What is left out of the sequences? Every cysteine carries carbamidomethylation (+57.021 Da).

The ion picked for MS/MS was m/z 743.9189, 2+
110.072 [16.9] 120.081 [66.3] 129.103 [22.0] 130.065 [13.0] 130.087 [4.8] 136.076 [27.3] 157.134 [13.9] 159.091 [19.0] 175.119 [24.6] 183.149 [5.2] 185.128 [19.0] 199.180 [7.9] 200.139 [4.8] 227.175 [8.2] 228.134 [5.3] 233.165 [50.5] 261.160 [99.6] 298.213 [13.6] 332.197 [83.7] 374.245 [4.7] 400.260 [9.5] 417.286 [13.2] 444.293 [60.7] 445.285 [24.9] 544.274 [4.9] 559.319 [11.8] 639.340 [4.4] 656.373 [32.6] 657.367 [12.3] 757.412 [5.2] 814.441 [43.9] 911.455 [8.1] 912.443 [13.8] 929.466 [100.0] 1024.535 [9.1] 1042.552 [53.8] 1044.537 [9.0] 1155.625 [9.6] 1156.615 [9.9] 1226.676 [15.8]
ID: AIGLQM(+15.99)ALDLLANK (prob. 90%)
PTMs: oxidation on M6
Monoisotopic mass: 1485.8225 Da
Precursor error: +0.5 ppm
Backbone bonds with an ion: 6 of 13
From protein: NADPH oxidase 5 (NOX5, Q96PH1)
Residues: 687-700
Organism: Homo sapiens
Fragment ions:
929.47,b9
261.16,y2
332.20,y3
1042.55,b10
814.44,b8
656.37,y6-NH3
445.29,y4
129.10,y1-H2O
185.13,b2
1226.68,b12
157.13,a2
912.44,b9-NH3
298.21,LLA internal
1155.63,b11
1024.54,b10-H2O
227.18,LL internal
911.46,b9-H2O
199.18,LL-CO internal
130.09,y1-NH3

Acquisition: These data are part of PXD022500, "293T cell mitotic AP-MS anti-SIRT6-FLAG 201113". The biological material was derived from Homo sapiens. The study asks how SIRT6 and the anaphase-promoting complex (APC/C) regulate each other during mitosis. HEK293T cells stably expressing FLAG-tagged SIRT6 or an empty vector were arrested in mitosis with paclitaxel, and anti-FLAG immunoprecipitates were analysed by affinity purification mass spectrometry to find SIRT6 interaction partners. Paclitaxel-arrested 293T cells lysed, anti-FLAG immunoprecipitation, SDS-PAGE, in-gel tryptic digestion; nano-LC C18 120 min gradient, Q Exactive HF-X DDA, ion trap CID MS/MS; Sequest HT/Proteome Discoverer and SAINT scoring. Conditions of this sample: strain: HEK293T; material: cells; treatment: paclitaxel (mitotic arrest); time: mitosis; medium: DMEM with 10% fetal bovine serum; extract: anti-FLAG immunoprecipitation, in-gel digest. Peptides were produced with trypsin as the protease. Peptide fragmentation: HCD.